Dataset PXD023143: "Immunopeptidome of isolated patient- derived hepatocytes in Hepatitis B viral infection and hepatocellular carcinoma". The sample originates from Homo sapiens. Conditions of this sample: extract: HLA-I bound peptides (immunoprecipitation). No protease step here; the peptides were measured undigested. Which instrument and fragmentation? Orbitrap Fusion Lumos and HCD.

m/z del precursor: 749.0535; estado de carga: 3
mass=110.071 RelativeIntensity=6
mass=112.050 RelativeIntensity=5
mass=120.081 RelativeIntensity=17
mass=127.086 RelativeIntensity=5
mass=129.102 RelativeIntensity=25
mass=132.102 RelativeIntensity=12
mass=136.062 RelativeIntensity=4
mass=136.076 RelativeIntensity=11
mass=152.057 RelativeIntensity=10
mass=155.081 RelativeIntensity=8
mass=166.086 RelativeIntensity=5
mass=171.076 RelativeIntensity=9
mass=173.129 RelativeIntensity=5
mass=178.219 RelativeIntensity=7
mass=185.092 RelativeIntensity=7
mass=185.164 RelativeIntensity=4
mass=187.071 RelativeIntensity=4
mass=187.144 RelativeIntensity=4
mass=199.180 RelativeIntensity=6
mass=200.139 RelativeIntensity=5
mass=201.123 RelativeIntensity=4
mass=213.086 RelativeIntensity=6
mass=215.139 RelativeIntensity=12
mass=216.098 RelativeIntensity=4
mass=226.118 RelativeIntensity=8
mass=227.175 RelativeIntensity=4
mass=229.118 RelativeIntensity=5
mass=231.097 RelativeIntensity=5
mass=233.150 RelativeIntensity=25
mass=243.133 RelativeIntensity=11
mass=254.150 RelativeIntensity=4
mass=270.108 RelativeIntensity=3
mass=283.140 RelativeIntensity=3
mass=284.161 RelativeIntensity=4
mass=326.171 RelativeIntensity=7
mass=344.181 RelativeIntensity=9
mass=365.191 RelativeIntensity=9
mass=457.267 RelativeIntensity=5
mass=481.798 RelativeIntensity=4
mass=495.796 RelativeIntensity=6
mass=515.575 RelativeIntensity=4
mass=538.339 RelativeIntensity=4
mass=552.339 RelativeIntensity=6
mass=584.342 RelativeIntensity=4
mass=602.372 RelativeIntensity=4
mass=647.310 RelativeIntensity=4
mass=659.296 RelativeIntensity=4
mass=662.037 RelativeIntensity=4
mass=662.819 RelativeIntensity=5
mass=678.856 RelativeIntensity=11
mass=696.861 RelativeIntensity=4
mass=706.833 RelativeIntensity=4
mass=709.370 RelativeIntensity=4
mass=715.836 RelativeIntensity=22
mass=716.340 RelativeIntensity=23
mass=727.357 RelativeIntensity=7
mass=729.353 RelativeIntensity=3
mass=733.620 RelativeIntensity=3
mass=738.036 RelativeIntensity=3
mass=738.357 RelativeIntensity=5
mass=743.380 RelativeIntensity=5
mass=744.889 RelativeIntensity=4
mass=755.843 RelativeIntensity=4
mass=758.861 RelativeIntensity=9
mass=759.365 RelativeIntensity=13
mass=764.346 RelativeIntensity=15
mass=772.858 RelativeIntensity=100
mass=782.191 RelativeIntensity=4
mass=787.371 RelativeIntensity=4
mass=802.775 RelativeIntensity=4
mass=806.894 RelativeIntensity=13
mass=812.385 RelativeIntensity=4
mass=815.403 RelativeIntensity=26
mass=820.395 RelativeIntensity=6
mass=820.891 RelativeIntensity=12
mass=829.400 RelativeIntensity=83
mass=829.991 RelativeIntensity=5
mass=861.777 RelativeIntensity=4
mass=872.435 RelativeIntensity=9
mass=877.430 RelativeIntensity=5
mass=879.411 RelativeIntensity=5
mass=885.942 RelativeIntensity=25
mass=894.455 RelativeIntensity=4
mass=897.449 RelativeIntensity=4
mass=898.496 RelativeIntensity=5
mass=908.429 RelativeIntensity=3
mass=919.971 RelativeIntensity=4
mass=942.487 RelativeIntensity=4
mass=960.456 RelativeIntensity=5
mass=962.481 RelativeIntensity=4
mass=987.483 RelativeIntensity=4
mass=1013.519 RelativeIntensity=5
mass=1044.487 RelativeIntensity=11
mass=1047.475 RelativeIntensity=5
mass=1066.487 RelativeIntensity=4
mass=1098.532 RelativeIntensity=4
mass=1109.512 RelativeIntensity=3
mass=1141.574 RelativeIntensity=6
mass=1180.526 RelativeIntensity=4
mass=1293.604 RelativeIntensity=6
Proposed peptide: LNHPVTHVDQSSDNIIIETL (prob. 99%)
Modifications: none
Monoisotopic mass: 2244.1386 Da
Error: +0.0 ppm
Explained intensity: 52%
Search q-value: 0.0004
Taxon: Homo sapiens
Fragment ions:
immonium H 110.071
y1 132.102
internal-VT-CO 173.129
internal-II-CO 199.180
a2 200.139
internal-VT 201.123
internal-ET-H2O 213.086
y2-H2O 215.139
internal-QS 216.098
internal-II 227.175
internal-ET 231.097
y2 233.150
internal-IE 243.133
y3-H2O 344.181
b3 365.191
y4-H2O 457.267
b13-H2O 2+ 706.833
b13 2+ 715.836
b13 2+ iso1 716.340
precursor-NH3 3+ 743.380
b14-NH3 2+ 764.346
b14 2+ 772.858
b15-H2O 2+ 820.395
b15-NH3 2+ 820.891
b15 2+ 829.400
b16-NH3 2+ 877.430
b16 2+ 885.942
b8 898.496
b17 2+ 942.487
b9 1013.519
b10 1141.574